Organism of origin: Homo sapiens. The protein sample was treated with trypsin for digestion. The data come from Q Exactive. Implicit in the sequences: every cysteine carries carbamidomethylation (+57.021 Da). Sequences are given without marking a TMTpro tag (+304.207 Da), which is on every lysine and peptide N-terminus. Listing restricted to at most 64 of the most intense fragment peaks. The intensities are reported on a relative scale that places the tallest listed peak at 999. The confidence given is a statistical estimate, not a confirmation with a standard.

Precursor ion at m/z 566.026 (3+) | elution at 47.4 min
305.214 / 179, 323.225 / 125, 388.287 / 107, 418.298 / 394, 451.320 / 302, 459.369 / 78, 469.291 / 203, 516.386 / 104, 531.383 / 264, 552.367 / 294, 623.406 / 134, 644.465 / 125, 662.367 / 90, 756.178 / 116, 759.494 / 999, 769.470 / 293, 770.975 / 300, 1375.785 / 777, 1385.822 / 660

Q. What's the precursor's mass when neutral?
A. Result 1695.056 Da; calc: (m/z − 1.00728) × 3.

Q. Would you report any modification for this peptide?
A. None.

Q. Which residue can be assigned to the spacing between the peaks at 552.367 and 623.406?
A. The spacing of 71.039 matches alanine (A), whose residue mass is 71.037.

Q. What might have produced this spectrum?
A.
#1 LILDSARATK (99%)

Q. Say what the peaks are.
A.
m/z 305.21: tag ion
m/z 418.30: b_1+
m/z 451.32: y_1+
m/z 469.29: y_6++
m/z 531.38: b_2+
m/z 552.37: y_2+
m/z 623.41: y_3+
m/z 644.47: b_3+
m/z 759.49: b_4+

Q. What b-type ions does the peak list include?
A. b1, b2, b3 and b4.